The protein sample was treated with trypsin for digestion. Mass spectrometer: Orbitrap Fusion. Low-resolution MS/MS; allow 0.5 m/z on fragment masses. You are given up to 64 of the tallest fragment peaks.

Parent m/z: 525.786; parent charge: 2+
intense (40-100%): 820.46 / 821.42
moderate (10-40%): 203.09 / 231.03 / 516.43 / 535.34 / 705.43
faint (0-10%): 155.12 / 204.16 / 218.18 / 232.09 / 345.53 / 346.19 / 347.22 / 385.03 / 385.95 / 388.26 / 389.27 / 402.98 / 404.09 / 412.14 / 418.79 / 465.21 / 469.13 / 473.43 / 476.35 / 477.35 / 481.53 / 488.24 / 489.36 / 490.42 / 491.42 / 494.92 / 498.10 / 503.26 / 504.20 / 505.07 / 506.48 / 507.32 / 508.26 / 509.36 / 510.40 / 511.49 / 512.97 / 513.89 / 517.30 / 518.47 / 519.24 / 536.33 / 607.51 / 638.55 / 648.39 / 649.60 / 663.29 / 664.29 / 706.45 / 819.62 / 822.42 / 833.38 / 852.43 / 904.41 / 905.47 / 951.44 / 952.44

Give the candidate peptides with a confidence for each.
VMDGLFGLAK
ID confidence: 99%
Not ruled out: none found

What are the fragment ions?
m/z 388.26: y4
m/z 535.34: y5
m/z 705.43: y7
m/z 820.46: y8
m/z 951.44: y9
m/z 476.35: y9^2+
m/z 231.03: b2
m/z 346.19: b3
m/z 663.29: b6
m/z 833.38: b8
m/z 904.41: b9
m/z 203.09: a2
m/z 488.24: a5
m/z 389.27: y4 isotope
m/z 536.33: y5 isotope
m/z 664.29: b6 isotope
m/z 706.45: y7 isotope
m/z 821.42: y8 isotope
m/z 905.47: b9 isotope
m/z 952.44: y9 isotope

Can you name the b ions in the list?
b2, b3, b6, b8 and b9.